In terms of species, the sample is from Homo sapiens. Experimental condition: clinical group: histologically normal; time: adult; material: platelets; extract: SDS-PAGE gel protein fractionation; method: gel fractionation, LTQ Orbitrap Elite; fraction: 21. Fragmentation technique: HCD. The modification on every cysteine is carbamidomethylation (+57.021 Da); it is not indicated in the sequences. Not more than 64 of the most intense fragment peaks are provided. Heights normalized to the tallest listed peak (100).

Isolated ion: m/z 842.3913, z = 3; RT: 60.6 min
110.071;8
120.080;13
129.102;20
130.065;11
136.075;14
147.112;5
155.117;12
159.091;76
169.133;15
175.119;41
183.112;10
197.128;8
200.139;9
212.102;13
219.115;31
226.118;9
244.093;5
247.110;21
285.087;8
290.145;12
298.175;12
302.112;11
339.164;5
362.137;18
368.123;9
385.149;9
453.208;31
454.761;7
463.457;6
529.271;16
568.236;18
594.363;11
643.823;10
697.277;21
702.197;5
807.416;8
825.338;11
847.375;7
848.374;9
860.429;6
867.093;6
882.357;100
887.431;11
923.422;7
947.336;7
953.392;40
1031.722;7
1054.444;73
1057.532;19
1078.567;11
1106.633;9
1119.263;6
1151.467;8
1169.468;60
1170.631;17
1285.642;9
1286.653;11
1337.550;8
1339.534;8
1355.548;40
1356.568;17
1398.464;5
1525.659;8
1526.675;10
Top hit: M[Oxidation]VDSKPVNLGLWDTAGQEDYDR
Probability: 0.99
Runners-up: n/a
Precursor error: -0.8 ppm
Intensity explained: 69%
Cleavages seen: 16 of 21
Neutral mass: 2524.152 Da
Stretches of unproven order: M1-V2, S4-N8
Ions assigned: Y immonium (136.075) | W immonium (159.091) | internal-PV-28 (169.133) | y1 (175.119) | b2-64 (183.112) | internal-PV (197.128) | a2 (219.115) | b2 (247.110) | y2 (290.145) | internal-WD (302.112) | b3 (362.137) | y3 (453.208) | b10^2+ (529.271) | y4 (568.236) | internal-PVNLGL (594.363) | y5 (697.277) | y6 (825.338) | y7 (882.357) | b8 (887.431) | y8 (953.392) | y9 (1054.444) | b10 (1057.532) | y10-18 (1151.467) | y10 (1169.468) | y11 (1355.548) | y13 (1525.659) | y13 13C (1526.675)